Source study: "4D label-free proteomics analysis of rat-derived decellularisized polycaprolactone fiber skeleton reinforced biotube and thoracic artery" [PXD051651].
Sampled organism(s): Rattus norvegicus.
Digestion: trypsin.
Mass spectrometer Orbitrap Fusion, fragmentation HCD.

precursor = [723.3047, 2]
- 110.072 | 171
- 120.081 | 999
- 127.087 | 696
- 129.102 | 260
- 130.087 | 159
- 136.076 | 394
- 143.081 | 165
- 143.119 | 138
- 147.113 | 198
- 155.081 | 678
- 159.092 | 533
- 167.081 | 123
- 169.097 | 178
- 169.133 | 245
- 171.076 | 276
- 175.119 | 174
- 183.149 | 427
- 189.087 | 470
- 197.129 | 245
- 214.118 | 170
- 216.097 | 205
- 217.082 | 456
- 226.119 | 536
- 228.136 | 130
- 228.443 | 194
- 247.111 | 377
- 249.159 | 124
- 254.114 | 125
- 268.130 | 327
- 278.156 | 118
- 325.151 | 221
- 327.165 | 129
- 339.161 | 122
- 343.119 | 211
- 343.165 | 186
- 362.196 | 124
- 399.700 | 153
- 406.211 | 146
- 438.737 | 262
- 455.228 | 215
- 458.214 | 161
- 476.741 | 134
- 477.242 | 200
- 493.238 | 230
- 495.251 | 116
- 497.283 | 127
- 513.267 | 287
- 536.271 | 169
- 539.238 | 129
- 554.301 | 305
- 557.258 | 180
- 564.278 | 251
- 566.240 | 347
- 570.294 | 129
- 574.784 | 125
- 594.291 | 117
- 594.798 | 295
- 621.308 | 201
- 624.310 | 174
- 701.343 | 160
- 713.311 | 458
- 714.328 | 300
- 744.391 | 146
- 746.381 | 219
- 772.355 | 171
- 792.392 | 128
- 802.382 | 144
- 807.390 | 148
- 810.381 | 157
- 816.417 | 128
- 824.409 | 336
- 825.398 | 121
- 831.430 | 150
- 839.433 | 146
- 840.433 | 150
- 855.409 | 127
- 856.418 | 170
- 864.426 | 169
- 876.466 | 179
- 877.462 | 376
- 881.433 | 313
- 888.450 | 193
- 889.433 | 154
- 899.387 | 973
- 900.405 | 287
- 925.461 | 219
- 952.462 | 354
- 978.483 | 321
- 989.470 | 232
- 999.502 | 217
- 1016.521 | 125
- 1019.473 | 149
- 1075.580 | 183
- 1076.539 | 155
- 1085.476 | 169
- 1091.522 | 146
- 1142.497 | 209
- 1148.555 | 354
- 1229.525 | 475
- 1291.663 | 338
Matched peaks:
120.081 → imm(F)
129.102 → y1-H2O
130.087 → y1-NH3
147.113 → y1
159.092 → imm(W)
189.087 → a2
217.082 → b2
278.156 → y2
343.119 → b4-H2O
406.211 → y3
566.240 → y4
713.311 → y5
899.387 → y6
1085.476 → y7
1142.497 → y8
1229.525 → y9
Peptide: SESGWWFC(cam)QMK (confidence 0.99)
Mods: carbamidomethylation on C8 | Monoisotopic mass: 1444.5904 Da | Precursor error: +3.1 ppm | Matched intensity: 25% | Bonds covered: 9 of 10 | Observed mass: 1444.595 Da